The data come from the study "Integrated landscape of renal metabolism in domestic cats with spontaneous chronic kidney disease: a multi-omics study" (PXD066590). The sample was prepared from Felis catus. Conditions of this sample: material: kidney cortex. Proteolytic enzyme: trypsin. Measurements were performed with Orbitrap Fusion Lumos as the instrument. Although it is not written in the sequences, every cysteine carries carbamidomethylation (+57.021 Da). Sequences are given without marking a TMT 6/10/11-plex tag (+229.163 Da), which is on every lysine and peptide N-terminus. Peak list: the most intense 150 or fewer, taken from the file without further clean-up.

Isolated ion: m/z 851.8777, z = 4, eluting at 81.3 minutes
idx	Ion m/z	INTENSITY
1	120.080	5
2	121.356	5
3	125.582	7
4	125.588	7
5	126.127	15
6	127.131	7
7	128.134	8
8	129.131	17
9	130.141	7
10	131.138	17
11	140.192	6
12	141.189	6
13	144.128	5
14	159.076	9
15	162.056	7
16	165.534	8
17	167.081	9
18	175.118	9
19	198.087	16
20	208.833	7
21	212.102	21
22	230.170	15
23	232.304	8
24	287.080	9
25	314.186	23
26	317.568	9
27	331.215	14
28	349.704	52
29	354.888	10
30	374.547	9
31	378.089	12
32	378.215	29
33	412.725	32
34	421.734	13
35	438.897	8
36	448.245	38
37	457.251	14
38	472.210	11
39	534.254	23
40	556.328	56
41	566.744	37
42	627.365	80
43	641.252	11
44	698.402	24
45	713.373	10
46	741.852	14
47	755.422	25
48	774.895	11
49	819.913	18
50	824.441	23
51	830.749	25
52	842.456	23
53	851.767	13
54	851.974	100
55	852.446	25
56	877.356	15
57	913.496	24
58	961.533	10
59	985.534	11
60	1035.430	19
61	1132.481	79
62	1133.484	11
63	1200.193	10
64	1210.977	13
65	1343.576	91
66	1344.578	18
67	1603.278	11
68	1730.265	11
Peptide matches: {"TPGAAAGSAAGTADDGACGCLPNPGTFEECHR": "90%"}
Chemical formula: C135[13C]4H215N42[15N]O51S3; Theoretical neutral mass: 3403.4819 Da; Precursor error: -0.1 ppm; Intensity explained: 52%; Bonds covered: 14 of 31; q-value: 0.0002; Organism: Felis catus; Measured neutral mass: 3403.482 Da
Matched peaks: imm F = 120.080 | tag reporter = 126.127 | tag reporter = 127.131 | tag reporter = 128.134 | tag reporter = 129.131 | tag reporter = 130.141 | tag reporter = 131.138 | internal SA = 159.076 | y1 = 175.118 | internal PN = 212.102 | cleaved tag = 230.170 | b1 = 331.215 | internal CGC = 378.089 | y3 = 472.210 | b4 = 556.328 | y9++ = 566.744 | b5 = 627.365 | b6 = 698.402 | b7 = 755.422 | b8-H2O = 824.441 | b8 = 842.456 | y6 = 877.356 | b9 = 913.496 | y8 = 1035.430 | y9 = 1132.481 | y9 isotope = 1133.484 | y22++ = 1210.977 | y11 = 1343.576 | y11 isotope = 1344.578